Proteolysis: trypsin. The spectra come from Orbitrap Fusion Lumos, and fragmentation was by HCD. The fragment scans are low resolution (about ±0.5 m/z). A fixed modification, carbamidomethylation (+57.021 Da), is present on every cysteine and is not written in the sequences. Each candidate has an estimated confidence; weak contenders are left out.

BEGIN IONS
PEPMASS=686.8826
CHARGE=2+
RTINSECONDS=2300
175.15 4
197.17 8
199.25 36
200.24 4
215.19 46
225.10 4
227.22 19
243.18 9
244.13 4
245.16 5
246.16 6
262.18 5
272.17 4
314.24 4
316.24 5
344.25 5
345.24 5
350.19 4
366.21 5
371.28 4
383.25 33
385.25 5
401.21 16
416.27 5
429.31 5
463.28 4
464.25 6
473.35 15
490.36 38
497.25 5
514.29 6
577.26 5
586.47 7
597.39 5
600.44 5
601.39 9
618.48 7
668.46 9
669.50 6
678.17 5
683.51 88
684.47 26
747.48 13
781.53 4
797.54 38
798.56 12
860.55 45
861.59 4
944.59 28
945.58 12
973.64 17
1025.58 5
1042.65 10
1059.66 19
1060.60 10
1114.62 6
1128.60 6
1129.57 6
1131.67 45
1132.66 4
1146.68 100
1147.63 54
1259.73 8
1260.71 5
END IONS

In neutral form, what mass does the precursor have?
Applying (m/z − 1.00728) × 2 yields 1371.751 Da.

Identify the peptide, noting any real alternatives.
ILSDFNPLGAVAR
ID confidence: 99%

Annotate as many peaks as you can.
y1 +R at 175.15, y2 +A at 246.16, y3 +V at 345.24, y4 +A at 416.27, y5 +G at 473.35, y6 +L at 586.47, y7 +P at 683.51, y8 +N at 797.54, y9 +F at 944.59, y10 +D at 1059.66, y11 +S at 1146.68, y12 +L at 1259.73, b2 +IL at 227.22, b3 +S at 314.24, b4 +D at 429.31, y10-NH3 at 1042.65, y11-H2O at 1128.60, y11-NH3 at 1129.57, a2 at 199.25, a4 at 401.21, y7 13C at 684.47, y8 13C at 798.56, y9 13C at 945.58, y10 13C at 1060.60, y11 13C at 1147.63, y12 13C at 1260.71